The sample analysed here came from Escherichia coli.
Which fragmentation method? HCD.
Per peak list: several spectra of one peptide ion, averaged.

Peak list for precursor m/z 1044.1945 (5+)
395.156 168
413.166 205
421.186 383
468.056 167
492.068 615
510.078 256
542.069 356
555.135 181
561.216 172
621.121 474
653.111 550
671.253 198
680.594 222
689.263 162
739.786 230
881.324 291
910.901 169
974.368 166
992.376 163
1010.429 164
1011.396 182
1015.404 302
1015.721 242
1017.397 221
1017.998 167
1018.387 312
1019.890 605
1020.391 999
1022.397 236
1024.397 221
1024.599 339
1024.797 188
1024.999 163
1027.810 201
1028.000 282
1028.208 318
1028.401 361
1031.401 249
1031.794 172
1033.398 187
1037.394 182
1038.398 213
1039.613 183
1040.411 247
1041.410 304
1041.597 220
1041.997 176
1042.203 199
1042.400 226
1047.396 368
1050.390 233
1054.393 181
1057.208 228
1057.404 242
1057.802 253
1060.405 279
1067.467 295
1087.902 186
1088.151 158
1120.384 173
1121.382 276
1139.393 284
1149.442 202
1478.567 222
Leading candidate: ATEEELAHGHVHGAHDHH(ph)HDHDHDGC(cam)C(cam)GGHGHDHGHEHGGEGC(cam)C(cam)GGK
How sure: weak, 60%
Marked peaks: 413.166 (b4-H2O+), 421.186 (y4+), 671.253 (y13++), 739.786 (y14++), 881.324 (y9+), 1018.387 (y10+), 1019.890 (y20++), 1020.391 (y20++ iso1), 1024.599 (precursor-H3PO4^5), 1024.797 (precursor-H3PO4^5 iso1), 1024.999 (precursor-H3PO4^5 iso2), 1060.405 (b27+++), 1478.567 (y14+)